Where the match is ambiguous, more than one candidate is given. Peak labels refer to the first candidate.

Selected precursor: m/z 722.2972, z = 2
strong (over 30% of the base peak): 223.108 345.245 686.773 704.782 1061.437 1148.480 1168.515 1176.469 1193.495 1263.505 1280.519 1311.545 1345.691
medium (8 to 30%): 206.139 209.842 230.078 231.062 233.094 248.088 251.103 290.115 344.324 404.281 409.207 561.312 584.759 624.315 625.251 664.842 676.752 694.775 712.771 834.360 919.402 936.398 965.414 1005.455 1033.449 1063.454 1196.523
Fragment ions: y2 248.09 | y7 965.41 | y10 1193.50 | y11 1280.52 | b2 251.10 | b8 919.40 | b9 1033.45 | b10 1196.52 | b11 1311.55 | y2-H2O 230.08 | y2-NH3 231.06 | y8-H2O 1061.44 | y10-NH3 1176.47 | y11-NH3 1263.51 | b2-H2O 233.09 | b3-H2O 290.12 | a2 223.11 | a9 1005.46 | a10 1168.52
Peptide: YSGGNYR[Label:13C(6)]DNYDN
Certainty: secure, 99%
Competing matches: none found
Monoisotopic mass: 1442.5794 Da | Intensity explained: 60% | Cleavages seen: 7 of 11 | Protein match: RNA-binding protein 3 (RBM3, P98179) | Organism: Homo sapiens

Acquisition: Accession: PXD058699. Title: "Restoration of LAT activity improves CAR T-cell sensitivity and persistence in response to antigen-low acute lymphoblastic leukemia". Sample origin: Homo sapiens. The peptides come from proteins digested with trypsin. The mass spectrometer used for acquisition was Q Exactive HF-X. The peak lists were processed by MaxQuant, which moves fragments of known charge to their 1+ m/z.